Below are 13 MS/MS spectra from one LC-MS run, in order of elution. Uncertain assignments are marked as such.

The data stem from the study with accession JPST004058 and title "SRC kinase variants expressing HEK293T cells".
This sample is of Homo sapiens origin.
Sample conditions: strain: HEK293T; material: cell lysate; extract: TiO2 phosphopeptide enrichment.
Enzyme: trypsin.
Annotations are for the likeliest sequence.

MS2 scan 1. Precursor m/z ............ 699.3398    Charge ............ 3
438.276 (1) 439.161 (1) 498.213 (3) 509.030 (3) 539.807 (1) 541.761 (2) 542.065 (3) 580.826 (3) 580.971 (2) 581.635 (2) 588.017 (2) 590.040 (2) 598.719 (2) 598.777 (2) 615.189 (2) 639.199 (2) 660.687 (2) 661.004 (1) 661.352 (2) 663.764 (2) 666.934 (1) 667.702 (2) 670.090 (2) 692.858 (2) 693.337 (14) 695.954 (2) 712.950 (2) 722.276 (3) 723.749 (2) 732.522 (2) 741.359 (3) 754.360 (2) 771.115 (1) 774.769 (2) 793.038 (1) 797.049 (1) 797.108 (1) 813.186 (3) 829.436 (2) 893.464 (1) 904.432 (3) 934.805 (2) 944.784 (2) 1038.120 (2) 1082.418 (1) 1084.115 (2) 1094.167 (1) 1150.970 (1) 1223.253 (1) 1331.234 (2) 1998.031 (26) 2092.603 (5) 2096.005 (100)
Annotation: y6 = 741.359; y14++ = 829.436; b3 = 439.161; b15++ = 904.432; precursor-H2O+++ = 693.337; precursor = 2096.005
Best hit: EKT(+79.97)PPRPQGQRPEPENR
Assignment confidence: strong
Chemical formula: C84H139N30O31P | Calculated mass: 2094.9960 Da | Mass error: +0.7 ppm | Protein match: E3 ubiquitin-protein ligase RNF185 (RNF185, Q96GF1) | Protein's organism: Homo sapiens

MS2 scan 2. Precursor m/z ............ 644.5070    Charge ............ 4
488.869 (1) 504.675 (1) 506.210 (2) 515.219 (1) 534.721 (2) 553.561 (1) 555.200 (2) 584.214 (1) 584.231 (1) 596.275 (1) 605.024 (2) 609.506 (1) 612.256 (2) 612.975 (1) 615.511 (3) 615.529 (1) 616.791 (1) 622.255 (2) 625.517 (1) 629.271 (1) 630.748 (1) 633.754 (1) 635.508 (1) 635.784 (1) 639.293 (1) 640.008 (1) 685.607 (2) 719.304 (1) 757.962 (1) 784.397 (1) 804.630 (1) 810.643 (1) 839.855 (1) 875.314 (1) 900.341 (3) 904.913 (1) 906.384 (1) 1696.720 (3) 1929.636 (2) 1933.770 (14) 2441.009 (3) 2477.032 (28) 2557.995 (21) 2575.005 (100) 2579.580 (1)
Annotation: y7 = 900.341; y15 = 1696.720; b8++ = 504.675; b9++ = 555.200; y15-H2O++ = 839.855; b5-H3PO4 = 515.219; b9-H3PO4++ = 506.210; b10-H3PO4++ = 534.721; precursor-H2O++++ = 640.008; precursor = 2575.005
Best hit: RDSSS(+79.97)HEETGASHTLY(+79.97)GHGVC(+57.02)K
Assignment confidence: very weak
Could also be: RDS(+79.97)SSHEETGASHTLY(+79.97)GHGVC(+57.02)K (very weak); RDSS(+79.97)SHEETGASHTLY(+79.97)GHGVC(+57.02)K (very weak)
Protein match: Forkhead box protein P2 (FOXP2, O15409) | Protein's organism: Homo sapiens

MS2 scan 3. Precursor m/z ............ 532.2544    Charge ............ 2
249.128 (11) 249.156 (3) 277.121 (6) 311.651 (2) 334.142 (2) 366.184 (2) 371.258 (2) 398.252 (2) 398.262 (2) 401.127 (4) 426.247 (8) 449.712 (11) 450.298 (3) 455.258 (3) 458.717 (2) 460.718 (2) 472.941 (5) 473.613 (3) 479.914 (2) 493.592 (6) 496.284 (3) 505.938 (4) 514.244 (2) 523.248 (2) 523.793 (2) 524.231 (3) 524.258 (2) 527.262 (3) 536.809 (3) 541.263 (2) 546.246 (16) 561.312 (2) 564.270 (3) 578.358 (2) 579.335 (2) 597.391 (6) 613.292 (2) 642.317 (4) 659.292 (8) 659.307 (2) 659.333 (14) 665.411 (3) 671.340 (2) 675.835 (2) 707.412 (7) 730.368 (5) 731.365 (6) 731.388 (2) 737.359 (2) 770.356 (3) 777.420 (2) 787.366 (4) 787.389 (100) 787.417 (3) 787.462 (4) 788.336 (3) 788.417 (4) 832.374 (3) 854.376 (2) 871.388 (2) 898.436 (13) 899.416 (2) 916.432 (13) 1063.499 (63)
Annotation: y3 = 546.246; y4 = 659.333; y5 = 730.368; y6 = 787.389; y7 = 916.432; y7++ = 458.717; b2 = 277.121; b3 = 334.142; y6-NH3 = 770.356; y7-NH3 = 899.416; y7-H2O++ = 449.712; a2 = 249.128; precursor-H2O++ = 523.248; precursor = 1063.499
Best hit: FEGAIY(+79.97)RK
Assignment confidence: very strong
Chemical formula: C46H71N12O15P | Calculated mass: 1062.4899 Da | Mass error: +4.0 ppm | Protein match: Trifunctional purine biosynthetic protein adenosine-3 (GART, P22102) | Protein's organism: Homo sapiens

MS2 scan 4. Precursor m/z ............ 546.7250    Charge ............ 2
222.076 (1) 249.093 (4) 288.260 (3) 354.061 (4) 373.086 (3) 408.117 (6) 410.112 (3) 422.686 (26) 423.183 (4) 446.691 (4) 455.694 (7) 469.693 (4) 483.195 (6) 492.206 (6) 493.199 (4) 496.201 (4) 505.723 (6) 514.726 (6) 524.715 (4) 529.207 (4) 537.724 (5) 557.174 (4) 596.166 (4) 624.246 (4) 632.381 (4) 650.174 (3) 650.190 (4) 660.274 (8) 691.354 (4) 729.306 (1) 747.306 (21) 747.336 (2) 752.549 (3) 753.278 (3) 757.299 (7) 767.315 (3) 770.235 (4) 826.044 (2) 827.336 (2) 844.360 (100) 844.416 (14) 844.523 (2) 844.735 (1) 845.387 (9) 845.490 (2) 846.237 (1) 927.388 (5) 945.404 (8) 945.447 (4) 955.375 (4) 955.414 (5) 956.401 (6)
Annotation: y4 = 660.274; y5 = 747.306; y6 = 844.360; y6++ = 422.686; y7 = 945.404; b2 = 249.093; y6-NH3 = 827.336; y7-H2O = 927.388; precursor-CH4SO++ = 514.726; precursor-H2O++ = 537.724
Best hit: M(+15.99)TPSY(+79.97)EIR
Assignment confidence: strong
Chemical formula: C43H70N11O18PS | Calculated mass: 1091.4359 Da | Mass error: -0.4 ppm | Protein match: ATP-dependent RNA helicase A (DHX9, Q08211) | Protein's organism: Homo sapiens

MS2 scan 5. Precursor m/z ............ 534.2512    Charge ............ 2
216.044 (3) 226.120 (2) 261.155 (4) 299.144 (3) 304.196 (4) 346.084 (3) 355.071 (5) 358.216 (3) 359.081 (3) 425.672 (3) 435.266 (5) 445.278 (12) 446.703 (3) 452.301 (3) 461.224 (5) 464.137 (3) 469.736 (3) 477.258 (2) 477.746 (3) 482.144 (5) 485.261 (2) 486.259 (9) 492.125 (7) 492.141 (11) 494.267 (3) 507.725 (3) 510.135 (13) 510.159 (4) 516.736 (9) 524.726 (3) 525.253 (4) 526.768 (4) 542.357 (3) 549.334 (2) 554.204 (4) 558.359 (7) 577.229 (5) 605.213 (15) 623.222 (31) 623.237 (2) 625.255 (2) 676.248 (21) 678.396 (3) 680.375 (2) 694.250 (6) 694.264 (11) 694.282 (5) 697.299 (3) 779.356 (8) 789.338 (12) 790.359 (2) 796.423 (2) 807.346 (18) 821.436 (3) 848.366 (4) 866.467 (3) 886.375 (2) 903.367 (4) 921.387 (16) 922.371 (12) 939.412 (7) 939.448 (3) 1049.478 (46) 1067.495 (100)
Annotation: y2 = 261.155; y4 = 445.278; y5 = 558.359; y7++ = 469.736; b3 = 510.135; b4 = 623.222; b5 = 694.264; b6 = 807.346; b7 = 921.387; y6-NH3 = 678.396; b2-H2O = 355.071; b3-H2O = 492.125; b4-H2O = 605.213; b5-H2O = 676.248; b6-H2O = 789.338; b7-H2O = 903.367; a3 = 482.144; precursor-H3PO4++ = 485.261; precursor = 1067.495; imm Y(ph) = 216.044
Best hit: EY(+79.97)HLAINK
Assignment confidence: very strong
Chemical formula: C45H71N12O16P | Calculated mass: 1066.4849 Da | Mass error: +2.8 ppm | Protein match: Galactose mutarotase (GALM, Q96C23) | Protein's organism: Homo sapiens

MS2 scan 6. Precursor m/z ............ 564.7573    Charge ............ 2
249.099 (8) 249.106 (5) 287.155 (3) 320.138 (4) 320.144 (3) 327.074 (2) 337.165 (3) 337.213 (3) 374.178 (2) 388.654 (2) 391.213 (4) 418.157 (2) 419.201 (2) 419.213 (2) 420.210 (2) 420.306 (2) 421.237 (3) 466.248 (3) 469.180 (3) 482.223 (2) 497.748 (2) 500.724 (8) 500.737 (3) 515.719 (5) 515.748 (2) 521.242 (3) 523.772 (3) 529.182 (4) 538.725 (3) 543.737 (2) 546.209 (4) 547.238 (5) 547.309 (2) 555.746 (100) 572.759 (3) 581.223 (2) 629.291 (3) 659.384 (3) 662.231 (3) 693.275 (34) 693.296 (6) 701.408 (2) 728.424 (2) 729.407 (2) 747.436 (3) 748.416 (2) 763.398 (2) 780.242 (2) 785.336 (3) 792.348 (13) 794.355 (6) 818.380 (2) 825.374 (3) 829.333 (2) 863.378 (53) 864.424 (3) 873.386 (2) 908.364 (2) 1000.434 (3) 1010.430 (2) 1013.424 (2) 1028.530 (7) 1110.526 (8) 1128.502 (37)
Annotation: y2 = 418.157; y3 = 546.209; y4 = 693.275; y5 = 792.348; y6 = 863.378; y7 = 1000.434; y7++ = 500.724; b3 = 337.165; y3-NH3 = 529.182; b2-NH3 = 249.099; b3-NH3 = 320.138; b4-NH3 = 419.201; b7-NH3++ = 469.180; precursor-H2O++ = 555.746; precursor = 1128.502
Best hit: QHAVFQY(+79.97)R
Assignment confidence: very strong
Chemical formula: C48H70N15O15P | Calculated mass: 1127.4913 Da | Mass error: +7.7 ppm | Protein match: Smad nuclear-interacting protein 1 (SNIP1, Q8TAD8) | Protein's organism: Homo sapiens

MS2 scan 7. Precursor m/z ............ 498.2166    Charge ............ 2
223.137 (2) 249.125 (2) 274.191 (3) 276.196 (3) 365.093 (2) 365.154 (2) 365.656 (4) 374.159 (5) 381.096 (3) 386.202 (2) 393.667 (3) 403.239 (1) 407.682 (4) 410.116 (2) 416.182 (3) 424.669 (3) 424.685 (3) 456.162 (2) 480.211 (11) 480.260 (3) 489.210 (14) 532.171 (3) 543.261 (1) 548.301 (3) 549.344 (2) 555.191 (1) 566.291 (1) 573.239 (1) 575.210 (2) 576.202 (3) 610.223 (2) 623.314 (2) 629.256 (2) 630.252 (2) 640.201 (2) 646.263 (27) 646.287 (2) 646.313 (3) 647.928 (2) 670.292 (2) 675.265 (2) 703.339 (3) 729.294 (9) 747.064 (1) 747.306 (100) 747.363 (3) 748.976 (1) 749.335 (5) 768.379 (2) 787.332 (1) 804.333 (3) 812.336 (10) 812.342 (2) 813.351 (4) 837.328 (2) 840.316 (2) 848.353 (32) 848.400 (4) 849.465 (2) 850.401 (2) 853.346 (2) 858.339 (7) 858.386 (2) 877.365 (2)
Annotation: y2 = 274.191; y4 = 646.263; y5 = 747.306; y5++ = 374.159; y6 = 848.353; y6++ = 424.685; b2 = 249.125; y3-NH3 = 386.202; y5-H2O = 729.294; y5-H2O++ = 365.154; precursor-H2O++ = 489.210
Best hit: FTTY(+79.97)EVR
Assignment confidence: strong
Chemical formula: C42H63N10O16P | Calculated mass: 994.4161 Da | Mass error: +2.5 ppm | Protein match: Sorting nexin-12 (SNX12, Q9UMY4) | Protein's organism: Homo sapiens

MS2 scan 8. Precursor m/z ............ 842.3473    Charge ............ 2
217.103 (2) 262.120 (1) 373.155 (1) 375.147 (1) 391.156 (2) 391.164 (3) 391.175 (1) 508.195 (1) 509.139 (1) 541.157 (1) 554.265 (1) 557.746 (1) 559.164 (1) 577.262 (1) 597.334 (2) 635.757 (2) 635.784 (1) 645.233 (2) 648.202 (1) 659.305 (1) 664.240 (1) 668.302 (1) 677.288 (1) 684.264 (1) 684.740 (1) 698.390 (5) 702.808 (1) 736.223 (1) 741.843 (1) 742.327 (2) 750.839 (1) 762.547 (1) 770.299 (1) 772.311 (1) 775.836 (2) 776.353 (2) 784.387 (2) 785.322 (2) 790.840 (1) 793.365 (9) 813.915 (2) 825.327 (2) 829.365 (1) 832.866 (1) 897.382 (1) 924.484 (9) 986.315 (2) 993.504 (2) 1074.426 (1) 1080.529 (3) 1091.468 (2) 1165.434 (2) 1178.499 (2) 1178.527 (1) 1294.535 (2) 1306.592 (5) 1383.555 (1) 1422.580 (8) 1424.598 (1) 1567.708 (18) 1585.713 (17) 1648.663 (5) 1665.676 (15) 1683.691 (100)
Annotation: y5 = 597.334; y6 = 698.390; y8 = 924.484; y9 = 1091.468; y10 = 1178.499; y12 = 1422.580; y13++ = 785.322; b2 = 262.120; b3 = 391.164; b8 = 986.315; y9-H3PO4 = 993.504; y10-H3PO4 = 1080.529; b3-H2O = 373.155; precursor-H3PO4++ = 793.365; precursor = 1683.691
Best hit: NFEDSS(+79.97)PETLEAHK
Assignment confidence: strong
Could also be: NFEDS(+79.97)SPETLEAHK (very weak)
Chemical formula: C68H103N18O30P | Calculated mass: 1682.6825 Da | Mass error: -1.5 ppm | Protein match: Importin-11 (IPO11, Q9UI26) | Protein's organism: Homo sapiens

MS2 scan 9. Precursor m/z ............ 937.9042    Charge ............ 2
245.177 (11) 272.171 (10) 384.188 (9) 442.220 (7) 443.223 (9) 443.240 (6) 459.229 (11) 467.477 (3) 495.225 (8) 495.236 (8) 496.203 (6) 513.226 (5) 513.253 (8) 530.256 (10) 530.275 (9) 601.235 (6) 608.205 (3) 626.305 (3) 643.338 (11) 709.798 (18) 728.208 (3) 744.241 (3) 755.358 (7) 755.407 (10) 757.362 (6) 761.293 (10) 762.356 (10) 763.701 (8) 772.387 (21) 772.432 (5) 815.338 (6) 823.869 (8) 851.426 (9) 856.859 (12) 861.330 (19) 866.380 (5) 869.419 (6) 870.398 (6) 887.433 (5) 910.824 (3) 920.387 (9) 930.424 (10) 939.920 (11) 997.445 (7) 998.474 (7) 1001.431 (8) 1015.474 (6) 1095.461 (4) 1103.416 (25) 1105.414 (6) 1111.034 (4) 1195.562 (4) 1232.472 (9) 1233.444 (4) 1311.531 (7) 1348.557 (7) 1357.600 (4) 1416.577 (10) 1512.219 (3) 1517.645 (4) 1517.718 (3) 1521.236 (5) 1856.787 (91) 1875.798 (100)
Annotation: y8 = 1103.416; y9 = 1232.472; y11 = 1416.577; y12 = 1517.645; b5 = 530.256; b6 = 643.338; b7 = 772.387; b9 = 1015.474; y5-NH3 = 744.241; b5-NH3 = 513.226; b6-NH3 = 626.305; b7-NH3 = 755.358; b9-H2O = 997.445
Best hit: QTQTALENEVY(+79.97)C(+57.02)NPK
Assignment confidence: strong
Chemical formula: C75H120N21O31PS | Calculated mass: 1873.7917 Da | Mass error: +1.1 ppm | Protein match: Centriole and centriolar satellite protein OFD1 (OFD1, O75665) | Protein's organism: Homo sapiens

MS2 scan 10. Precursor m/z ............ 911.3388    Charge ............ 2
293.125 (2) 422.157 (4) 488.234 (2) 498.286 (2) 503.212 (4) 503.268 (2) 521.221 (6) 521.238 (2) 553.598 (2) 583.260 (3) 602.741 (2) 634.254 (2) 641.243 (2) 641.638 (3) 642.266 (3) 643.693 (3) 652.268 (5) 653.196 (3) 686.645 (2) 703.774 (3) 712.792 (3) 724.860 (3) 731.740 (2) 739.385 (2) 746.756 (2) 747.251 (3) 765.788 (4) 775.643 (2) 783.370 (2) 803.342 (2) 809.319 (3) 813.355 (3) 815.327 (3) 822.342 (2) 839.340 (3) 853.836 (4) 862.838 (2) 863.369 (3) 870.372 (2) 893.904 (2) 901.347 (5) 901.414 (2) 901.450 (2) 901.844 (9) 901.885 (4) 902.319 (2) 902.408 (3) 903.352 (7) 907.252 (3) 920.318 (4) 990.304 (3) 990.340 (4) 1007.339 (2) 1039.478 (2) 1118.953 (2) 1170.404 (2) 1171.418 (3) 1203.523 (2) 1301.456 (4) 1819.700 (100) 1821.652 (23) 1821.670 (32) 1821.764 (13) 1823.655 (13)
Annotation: y7 = 920.318; y8 = 1007.339; y9 = 1170.404; y10 = 1301.456; b3 = 422.157; b4 = 521.221; b5 = 652.268; b6 = 815.327; y7-H3PO4 = 822.342; y8-NH3 = 990.340; b4-H2O = 503.212; b5-H2O = 634.254; precursor-H2O++ = 902.319; precursor = 1821.670
Best hit: EYEVMYSS(+79.97)SC(+57.02)ETTR
Assignment confidence: very weak
Could also be: EYEVMYSSS(+79.97)C(+57.02)ETTR (very weak); EYEVMYSSSC(+57.02)ET(+79.97)TR (very weak); EYEVMYSSSC(+57.02)ETT(+79.97)R (very weak)
Protein match: La-related protein 4 (LARP4, Q71RC2) | Protein's organism: Homo sapiens

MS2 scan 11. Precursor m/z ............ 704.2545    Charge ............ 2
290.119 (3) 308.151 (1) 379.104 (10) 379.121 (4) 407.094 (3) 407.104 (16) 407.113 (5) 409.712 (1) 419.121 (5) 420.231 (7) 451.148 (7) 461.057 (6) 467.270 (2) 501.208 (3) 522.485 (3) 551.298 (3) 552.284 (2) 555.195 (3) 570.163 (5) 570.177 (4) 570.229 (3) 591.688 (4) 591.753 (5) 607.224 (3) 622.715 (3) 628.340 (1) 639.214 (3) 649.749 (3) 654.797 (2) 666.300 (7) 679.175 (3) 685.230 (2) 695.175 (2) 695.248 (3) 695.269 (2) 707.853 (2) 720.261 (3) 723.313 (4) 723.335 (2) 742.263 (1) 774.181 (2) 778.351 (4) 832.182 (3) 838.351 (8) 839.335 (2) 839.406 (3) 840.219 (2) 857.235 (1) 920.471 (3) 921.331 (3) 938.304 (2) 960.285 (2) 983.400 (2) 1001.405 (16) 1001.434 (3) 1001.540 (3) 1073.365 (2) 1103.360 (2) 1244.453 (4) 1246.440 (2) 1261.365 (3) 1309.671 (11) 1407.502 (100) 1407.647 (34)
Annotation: y3 = 420.231; y5 = 666.300; y6 = 723.313; y7 = 838.351; y8 = 1001.405; y8++ = 501.208; y9 = 1244.453; y9++ = 622.715; b2 = 407.104; b3 = 570.163; b6 = 857.235; y2-NH3 = 290.119; y8-H2O = 983.400; a2 = 379.104; precursor-H2O++ = 695.248; precursor = 1407.502; internal DGDM = 419.121; internal YDGD = 451.148
Best hit: YY(+79.97)YDGDMIC(+57.02)K
Assignment confidence: strong
Could also be: Y(+79.97)YYDGDMIC(+57.02)K (very weak)
Chemical formula: C59H83N12O22PS2 | Calculated mass: 1406.4924 Da | Mass error: +1.5 ppm | Protein match: GA-binding protein alpha chain (GABPA, Q06546) | Protein's organism: Homo sapiens

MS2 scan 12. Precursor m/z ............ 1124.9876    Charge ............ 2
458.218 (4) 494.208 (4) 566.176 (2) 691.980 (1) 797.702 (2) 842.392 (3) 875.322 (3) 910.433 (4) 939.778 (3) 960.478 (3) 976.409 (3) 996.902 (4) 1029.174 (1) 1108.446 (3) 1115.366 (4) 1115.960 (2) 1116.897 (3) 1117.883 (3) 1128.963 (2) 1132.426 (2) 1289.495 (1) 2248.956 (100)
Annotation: y8 = 960.478; y15++ = 842.392; b4 = 566.176; b7 = 875.322; b11 = 1289.495; precursor-H2O++ = 1115.960; precursor = 2248.956
Best hit: Y(+79.97)GQHPPDAVDEPQMLTNEK
Assignment confidence: weak

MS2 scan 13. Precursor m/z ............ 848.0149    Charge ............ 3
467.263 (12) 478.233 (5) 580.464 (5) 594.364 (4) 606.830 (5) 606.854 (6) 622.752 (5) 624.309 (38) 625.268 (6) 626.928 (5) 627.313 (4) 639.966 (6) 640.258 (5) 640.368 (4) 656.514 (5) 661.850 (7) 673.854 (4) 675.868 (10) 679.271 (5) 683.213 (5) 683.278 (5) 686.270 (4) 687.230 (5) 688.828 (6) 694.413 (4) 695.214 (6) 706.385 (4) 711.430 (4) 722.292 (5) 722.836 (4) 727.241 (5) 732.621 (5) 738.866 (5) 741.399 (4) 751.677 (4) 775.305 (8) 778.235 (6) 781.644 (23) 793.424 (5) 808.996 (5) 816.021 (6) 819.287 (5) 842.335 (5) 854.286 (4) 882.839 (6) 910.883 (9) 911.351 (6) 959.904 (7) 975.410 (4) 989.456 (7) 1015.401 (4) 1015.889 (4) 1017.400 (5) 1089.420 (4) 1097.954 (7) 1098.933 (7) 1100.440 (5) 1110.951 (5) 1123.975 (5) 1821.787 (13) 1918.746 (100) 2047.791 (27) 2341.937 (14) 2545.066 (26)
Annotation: y15++ = 882.839; y16++ = 911.351; y17 = 1918.746; y18 = 2047.791; y20 = 2341.937; b5 = 624.309; b20++ = 1110.951; y10-H2O++ = 622.752; y17-H3PO4++ = 910.883; y18-H3PO4++ = 975.410; y18-H2O++ = 1015.401; y18-NH3++ = 1015.889; y19-NH3++ = 1089.420; precursor-NH3+++ = 842.335
Best hit: VTFFEPGSGDENGTS(+79.97)NKEDEFR
Assignment confidence: weak
Could also be: VTFFEPGSGDENGT(+79.97)SNKEDEFR (very weak); VTFFEPGS(+79.97)GDENGTSNKEDEFR (very weak)
Protein match: Double-stranded RNA-binding protein Staufen homolog 1 (STAU1, O95793) | Protein's organism: Homo sapiens